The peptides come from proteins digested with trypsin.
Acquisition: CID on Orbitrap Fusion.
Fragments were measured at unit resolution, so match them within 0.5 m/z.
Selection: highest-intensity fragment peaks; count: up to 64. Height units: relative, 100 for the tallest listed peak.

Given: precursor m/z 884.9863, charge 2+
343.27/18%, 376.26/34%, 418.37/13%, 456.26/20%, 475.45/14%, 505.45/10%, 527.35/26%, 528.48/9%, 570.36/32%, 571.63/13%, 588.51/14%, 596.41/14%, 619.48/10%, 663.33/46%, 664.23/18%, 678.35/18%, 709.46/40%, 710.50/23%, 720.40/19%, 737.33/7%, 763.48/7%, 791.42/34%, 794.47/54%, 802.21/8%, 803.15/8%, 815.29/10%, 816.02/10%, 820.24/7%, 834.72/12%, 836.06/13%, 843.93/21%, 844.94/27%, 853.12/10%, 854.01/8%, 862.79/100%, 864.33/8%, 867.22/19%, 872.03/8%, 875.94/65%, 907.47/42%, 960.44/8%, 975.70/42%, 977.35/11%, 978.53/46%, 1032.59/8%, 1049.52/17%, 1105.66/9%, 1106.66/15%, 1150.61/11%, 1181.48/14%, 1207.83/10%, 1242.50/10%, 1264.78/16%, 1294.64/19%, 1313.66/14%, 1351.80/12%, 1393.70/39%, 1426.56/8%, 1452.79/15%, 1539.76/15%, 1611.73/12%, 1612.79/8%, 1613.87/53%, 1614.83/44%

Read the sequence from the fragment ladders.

The 2+ precursor ion, m/z 884.9863, has neutral mass 1767.958 Da.

y series (read from the C-terminus; start 19.018, water plus a proton):
y1 376.26: +357.24 = K(+229.16)
y2 475.45: +99.19 = V
y3 588.51: +113.06 = L/I
y4 737.33: +148.82 = C(+45.99)
y5 794.47: +57.14 = G
y6 907.47: +113.00 = L/I
y7 978.53: +71.06 = A
y8 1049.52: +70.99 = A
y9 1150.61: +101.09 = T
y10 1207.83: +57.22 = G
y11 1264.78: +56.95 = G
y12 1351.80: +87.02 = S
y13 1452.79: +100.99 = T
Last y ion to whole peptide (MH+): 316.18 = S with the terminal +229.16

b series | from N-terminus | start H+ (1.007):
b2 418.37: +417.36 = possibly G + M, or S + T, after taking off the terminal +229.16
b? 720.40: +302.03 = an unassigned stretch
b? 791.42: +71.02 = A
b? 975.70: +184.28 = possibly A + L/I, or P + S
b? 1032.59: +56.89 = G
b? 1181.48: +148.89 = C(+45.99)
b? 1294.64: +113.16 = L/I
b? 1393.70: +99.06 = V
Remaining mass between the last b ion and MH+ - H2O: 357.25 = K(+229.16)

The peptide matched here is (+229.16)-STSGGTAALGC(+45.99)LVK(+229.16); its mass is calculated as 1767.963 Da. These steps cannot tell L from I.

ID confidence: 0.99
Assigned peaks: 376.26 is y1, 418.37 is b2, 475.45 is y2, 570.36 is y3-18, 588.51 is y3, 720.40 is b6, 737.33 is y4, 763.48 is a7, 791.42 is b7, 794.47 is y5, 875.94 is p-18(2+), 907.47 is y6, 975.70 is b9, 978.53 is y7, 1032.59 is b10, 1049.52 is y8, 1150.61 is y9, 1181.48 is b11, 1207.83 is y10, 1264.78 is y11, 1294.64 is b12, 1351.80 is y12, 1393.70 is b13, 1452.79 is y13